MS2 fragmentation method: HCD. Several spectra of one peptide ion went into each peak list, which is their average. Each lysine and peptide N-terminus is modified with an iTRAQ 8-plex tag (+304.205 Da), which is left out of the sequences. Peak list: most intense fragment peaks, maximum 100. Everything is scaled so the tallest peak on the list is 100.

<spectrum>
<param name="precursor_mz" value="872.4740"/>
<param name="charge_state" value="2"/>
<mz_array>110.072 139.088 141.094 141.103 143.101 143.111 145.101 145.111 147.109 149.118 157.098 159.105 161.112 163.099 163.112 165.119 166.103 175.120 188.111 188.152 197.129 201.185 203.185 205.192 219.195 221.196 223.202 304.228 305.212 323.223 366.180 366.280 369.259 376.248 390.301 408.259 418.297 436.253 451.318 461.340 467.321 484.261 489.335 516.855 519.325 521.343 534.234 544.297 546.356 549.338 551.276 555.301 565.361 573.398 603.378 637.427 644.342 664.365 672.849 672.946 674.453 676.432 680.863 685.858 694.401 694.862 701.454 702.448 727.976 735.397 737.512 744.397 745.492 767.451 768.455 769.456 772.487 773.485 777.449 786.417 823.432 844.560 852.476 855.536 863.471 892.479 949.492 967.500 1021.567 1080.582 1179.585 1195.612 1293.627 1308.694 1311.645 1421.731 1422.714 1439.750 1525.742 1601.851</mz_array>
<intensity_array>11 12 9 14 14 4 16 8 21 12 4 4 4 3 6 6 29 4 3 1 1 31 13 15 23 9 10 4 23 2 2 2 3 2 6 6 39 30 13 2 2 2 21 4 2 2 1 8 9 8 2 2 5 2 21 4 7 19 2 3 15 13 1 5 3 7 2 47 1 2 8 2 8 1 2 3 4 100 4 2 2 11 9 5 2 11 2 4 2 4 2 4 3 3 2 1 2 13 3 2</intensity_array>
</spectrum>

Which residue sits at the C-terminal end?
Lysine, symbol K.

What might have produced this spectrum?
MIDLDGTENK
ID confidence: near certain, 99%
Other contenders: none

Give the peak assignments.
  305.212 intact tag
  408.259 a1
  436.253 b1
  451.318 y1
  521.343 a2
  549.338 b2
  565.361 y2
  664.365 b3
  694.401 y3
  777.449 b4
  852.476 y5
  863.471 precursor-H2O++
  892.479 b5
  949.492 b6
  967.500 y6
  1080.582 y7
  1179.585 b8
  1195.612 y8
  1293.627 b9
  1308.694 y9

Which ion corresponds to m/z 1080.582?
m/z 1080.582 is assigned as y7, that is, the last 7 residues (LDGTENK), charge 1+.

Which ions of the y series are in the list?
y1, y2, y3, y5, y6, y7, y8 and y9.

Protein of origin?
Enolase (eno, P0A6P9), residues 94 to 103.

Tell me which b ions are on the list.
b1, b2, b3, b4, b5, b6, b8 and b9.